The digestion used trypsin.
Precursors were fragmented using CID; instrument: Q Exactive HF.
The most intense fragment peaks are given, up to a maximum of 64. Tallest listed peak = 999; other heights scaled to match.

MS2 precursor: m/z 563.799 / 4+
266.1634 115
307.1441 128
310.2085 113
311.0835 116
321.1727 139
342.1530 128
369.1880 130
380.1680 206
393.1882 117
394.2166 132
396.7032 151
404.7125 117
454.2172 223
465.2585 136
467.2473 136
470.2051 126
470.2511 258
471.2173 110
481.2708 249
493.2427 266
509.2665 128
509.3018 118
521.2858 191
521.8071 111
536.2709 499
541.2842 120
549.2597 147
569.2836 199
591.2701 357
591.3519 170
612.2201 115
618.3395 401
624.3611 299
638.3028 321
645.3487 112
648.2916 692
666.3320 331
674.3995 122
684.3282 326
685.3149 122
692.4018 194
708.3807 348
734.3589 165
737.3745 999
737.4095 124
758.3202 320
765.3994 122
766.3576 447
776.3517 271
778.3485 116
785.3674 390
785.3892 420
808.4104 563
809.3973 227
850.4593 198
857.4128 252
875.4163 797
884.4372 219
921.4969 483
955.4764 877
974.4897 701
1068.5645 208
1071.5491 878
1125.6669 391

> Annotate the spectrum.
307.1441: y2
342.1530: GHF internal
380.1680: y6-NH3++
393.1882: b7++
454.2172: y3
536.2709: y9++
591.2701: y4
618.3395: PVVQGH internal
648.2916: y5
684.3282: b6
776.3517: y6
785.3674: b7
875.4163: y7
884.4372: b8
955.4764: b9
974.4897: y8
1068.5645: b10
1071.5491: y9

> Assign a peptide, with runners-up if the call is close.
* FAAAHWTVALLPVVQGHFC(+57.02)K (99%)

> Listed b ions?
b6, b7, b8, b9 and b10.

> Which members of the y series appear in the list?
y2, y3, y4, y5, y6, y7, y8 and y9.

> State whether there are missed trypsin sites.
None.

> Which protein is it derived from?
E3 ubiquitin-protein ligase UBR2 (Ubr2, Q6WKZ8), residues 1372 to 1391.